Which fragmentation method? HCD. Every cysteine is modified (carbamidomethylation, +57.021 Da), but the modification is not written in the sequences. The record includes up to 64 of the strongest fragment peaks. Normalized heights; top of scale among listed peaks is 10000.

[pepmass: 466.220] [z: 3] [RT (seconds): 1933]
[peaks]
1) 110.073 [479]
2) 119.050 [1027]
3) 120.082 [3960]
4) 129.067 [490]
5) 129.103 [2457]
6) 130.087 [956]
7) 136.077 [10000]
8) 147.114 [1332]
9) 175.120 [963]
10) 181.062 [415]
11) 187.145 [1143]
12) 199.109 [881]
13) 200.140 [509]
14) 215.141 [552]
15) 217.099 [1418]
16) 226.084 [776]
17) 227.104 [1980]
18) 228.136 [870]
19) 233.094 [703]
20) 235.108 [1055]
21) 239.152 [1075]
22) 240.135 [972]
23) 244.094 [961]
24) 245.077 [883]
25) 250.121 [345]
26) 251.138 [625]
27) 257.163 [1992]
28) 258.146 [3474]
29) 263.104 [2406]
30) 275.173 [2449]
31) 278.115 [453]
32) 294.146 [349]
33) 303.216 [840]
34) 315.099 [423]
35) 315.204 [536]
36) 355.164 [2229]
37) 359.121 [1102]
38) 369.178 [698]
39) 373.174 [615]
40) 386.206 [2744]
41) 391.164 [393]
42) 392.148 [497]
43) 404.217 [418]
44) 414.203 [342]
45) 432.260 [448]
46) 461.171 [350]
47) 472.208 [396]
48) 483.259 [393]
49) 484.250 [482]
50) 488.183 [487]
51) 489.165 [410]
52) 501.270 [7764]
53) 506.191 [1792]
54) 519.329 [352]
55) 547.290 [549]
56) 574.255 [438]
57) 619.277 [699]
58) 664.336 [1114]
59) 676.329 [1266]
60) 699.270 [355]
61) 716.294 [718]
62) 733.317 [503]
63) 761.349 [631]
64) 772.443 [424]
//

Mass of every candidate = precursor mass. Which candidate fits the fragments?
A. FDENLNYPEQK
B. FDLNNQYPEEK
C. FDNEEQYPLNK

Answer: A
Match counts for b and y ions: 11 for A, 2 for B and 3 for C.

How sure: 0.99
Identified fragments: imm(Y) 136.077 | y4+ 501.270 | imm(F) 120.082 | y2-NH3+ 258.146 | y3-H2O+ 386.206 | y1-H2O+ 129.103 | y2+ 275.173 | b2+ 263.104 | internal PEQ 355.164 | y2-H2O+ 257.163 | internal PE 227.104 | b4+ 506.191 | y1+ 147.114 | y5+ 664.336 | internal DEN 359.121 | a2+ 235.108 | internal EN 244.094 | y1-NH3+ 130.087 | internal DE 245.077 | internal PE-CO 199.109 | internal NL 228.136 | internal EN-H2O 226.084 | b6-NH3+ 716.294 | b5+ 619.277 | y6-NH3+ 761.349 | y4++ 251.138 | internal NL-CO 200.140 | b6+ 733.317 | b3+ 392.148 | b4-H2O+ 488.183 | internal NY 278.115 | y3+ 404.217 | b4-NH3+ 489.165 | internal DENL 472.208 | y4-H2O+ 483.259 | internal NY-CO 250.121